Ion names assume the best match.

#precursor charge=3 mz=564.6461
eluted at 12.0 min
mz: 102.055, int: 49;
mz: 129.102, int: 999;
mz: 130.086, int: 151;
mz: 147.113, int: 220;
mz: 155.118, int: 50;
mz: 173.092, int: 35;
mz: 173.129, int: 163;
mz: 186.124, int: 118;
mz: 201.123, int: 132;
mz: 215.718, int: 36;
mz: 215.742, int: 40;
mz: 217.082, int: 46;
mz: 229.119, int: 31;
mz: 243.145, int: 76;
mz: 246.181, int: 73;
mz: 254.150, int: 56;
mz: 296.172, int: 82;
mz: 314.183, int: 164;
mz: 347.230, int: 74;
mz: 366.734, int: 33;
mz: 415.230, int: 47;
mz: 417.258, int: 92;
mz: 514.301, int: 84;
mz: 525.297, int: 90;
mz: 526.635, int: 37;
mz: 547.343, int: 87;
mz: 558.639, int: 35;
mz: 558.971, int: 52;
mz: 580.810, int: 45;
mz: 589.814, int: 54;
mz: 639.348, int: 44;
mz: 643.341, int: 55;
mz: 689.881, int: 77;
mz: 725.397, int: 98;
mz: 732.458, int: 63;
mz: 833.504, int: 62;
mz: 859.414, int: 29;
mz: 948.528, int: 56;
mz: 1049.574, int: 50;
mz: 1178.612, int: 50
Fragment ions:
102.055 immonium E
129.102 y1-H2O
130.086 y1-NH3
147.113 y1
173.092 internal AT
173.129 internal TV-CO
186.124 internal GK
201.123 internal TV
217.082 internal TD
229.119 internal VE
243.145 b3
246.181 y2
296.172 b4-H2O
314.183 b4
347.230 y3
366.734 y7(2+)
415.230 b5
417.258 y8(2+)
514.301 b6
525.297 y10(2+)
547.343 y5
558.639 p-H2O(3+)
558.971 p-NH3(3+)
580.810 y11-H2O(2+)
589.814 y11(2+)
639.348 y12(2+)
643.341 b7
689.881 y13(2+)
725.397 y14(2+)
732.458 y7
833.504 y8
859.414 b9
948.528 y9
1049.574 y10
1178.612 y11
Top candidate: GGKATVETDTGKTVTVK
Estimated probability: 0.99
Other possibilities: none in contention
Modified residues: none
Matched intensity: 94%
Cleavages seen: 12 of 16
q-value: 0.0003
Measured neutral mass: 1690.916 Da

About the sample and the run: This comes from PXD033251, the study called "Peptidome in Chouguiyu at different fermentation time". Sample: Siniperca chuatsi. Sample conditions: material: fermented fish (Chouguiyu); treatment: spontaneous fermentation; time: 8 days fermentation; extract: peptide extract (0.01 M HCl, ethanol deproteinised). The samples were not digested with a protease. Fragmentation: HCD; instrument: Q Exactive HF.